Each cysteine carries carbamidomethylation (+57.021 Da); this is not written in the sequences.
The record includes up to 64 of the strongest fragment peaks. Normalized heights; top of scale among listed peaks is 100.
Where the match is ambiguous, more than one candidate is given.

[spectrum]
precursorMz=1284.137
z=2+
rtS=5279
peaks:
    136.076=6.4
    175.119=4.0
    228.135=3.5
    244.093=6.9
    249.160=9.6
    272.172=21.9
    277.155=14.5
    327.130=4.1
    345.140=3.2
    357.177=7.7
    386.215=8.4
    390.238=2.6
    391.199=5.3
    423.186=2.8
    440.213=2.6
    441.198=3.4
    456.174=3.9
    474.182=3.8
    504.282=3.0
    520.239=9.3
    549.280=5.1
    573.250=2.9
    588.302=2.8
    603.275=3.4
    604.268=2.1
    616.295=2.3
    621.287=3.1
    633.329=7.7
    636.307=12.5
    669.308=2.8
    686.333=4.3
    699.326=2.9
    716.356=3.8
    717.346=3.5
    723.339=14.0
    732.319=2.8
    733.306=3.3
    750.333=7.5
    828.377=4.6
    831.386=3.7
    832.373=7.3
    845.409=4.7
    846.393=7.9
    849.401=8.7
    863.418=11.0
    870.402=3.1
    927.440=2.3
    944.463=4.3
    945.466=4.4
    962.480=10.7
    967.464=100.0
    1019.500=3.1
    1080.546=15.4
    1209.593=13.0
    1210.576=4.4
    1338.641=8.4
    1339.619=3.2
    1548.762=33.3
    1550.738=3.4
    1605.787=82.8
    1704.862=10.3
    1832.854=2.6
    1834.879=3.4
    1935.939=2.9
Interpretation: IYLNETEVGPLEELPFSSYNPR
Confidence: 99%
Mods: none
Elemental formula: C117H175N27O38
Source protein: MIP05510p (CG12973, Q9VP43)
Protein positions: 195-216
Taxon: Drosophila melanogaster
Neutral mass: 2566.259 Da
Identified fragments: 136.076 -> Y immonium, 175.119 -> y1, 228.135 -> int LN, 244.093 -> int NE, 249.160 -> a2, 272.172 -> y2, 277.155 -> b2, 327.130 -> int NET-H2O, 345.140 -> int NET, 357.177 -> int LNE, 386.215 -> y3, 390.238 -> b3, 391.199 -> int YLN, 474.182 -> int NETE, 504.282 -> b4, 520.239 -> int YLNE, 549.280 -> y4, 616.295 -> b5-NH3, 633.329 -> b5, 636.307 -> y5, 716.356 -> b6-H2O, 717.346 -> b6-NH3, 723.339 -> y6, 845.409 -> b7-H2O, 846.393 -> b7-NH3, 863.418 -> b7, 870.402 -> y7, 944.463 -> b8-H2O, 945.466 -> b8-NH3, 962.480 -> b8, 967.464 -> y8, 1019.500 -> b9, 1080.546 -> y9, 1209.593 -> y10, 1338.641 -> y11, 1548.762 -> y13, 1605.787 -> y14, 1704.862 -> y15

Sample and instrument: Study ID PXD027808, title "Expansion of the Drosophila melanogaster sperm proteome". Sample source (organism): Drosophila melanogaster. Experimental condition: strain: w1118; material: sperm from seminal vesicles; time: 7 days old; medium: cornmeal medium. Protein digestion was performed with trypsin. Instrument | Q Exactive.